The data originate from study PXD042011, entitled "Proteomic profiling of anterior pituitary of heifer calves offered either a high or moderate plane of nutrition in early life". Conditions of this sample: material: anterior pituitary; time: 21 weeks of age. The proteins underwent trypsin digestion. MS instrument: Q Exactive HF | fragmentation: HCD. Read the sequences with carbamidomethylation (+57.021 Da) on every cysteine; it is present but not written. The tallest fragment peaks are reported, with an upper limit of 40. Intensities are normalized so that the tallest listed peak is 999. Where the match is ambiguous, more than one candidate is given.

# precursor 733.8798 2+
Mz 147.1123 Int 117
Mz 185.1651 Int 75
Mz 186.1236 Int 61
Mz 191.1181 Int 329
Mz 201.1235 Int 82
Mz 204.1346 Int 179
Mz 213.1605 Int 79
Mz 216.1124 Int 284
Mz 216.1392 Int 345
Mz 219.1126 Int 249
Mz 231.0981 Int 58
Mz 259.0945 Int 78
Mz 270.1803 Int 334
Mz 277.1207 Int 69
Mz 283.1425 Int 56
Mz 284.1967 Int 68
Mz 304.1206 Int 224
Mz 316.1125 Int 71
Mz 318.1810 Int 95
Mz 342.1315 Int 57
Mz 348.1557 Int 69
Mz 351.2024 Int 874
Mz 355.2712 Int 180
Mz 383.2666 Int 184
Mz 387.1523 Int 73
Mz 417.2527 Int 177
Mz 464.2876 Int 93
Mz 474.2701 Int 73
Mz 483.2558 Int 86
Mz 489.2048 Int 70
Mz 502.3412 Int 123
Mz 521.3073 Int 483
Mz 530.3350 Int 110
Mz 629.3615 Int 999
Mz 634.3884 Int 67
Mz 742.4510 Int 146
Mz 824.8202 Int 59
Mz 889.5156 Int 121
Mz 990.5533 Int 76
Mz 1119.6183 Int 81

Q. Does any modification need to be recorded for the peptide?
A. No reportable modification.

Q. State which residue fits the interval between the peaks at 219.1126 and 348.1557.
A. A difference of 129.0431 is observed; it matches glutamate (E), residue mass 129.0426.

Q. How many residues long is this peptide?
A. The peptide has 13 residues.

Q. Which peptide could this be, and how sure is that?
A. AFEETFIPGQSLK 99%

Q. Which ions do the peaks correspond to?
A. 629.3615 -> y(6); 191.1181 -> a(2); 219.1126 -> b(2); 742.4510 -> y(7); 889.5156 -> y(8); 147.1123 -> y(1); 483.2558 -> int PGQSL; 1119.6183 -> y(10); 990.5533 -> y(9); 348.1557 -> b(3); 283.1425 -> int PGQ

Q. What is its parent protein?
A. Paternally-expressed gene 3 protein (PEG3, Q6H236), residues 644 to 656.

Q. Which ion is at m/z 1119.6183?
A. Identity of m/z 1119.6183: y(10) - the last 10 residues (ETFIPGQSLK), charge 1+.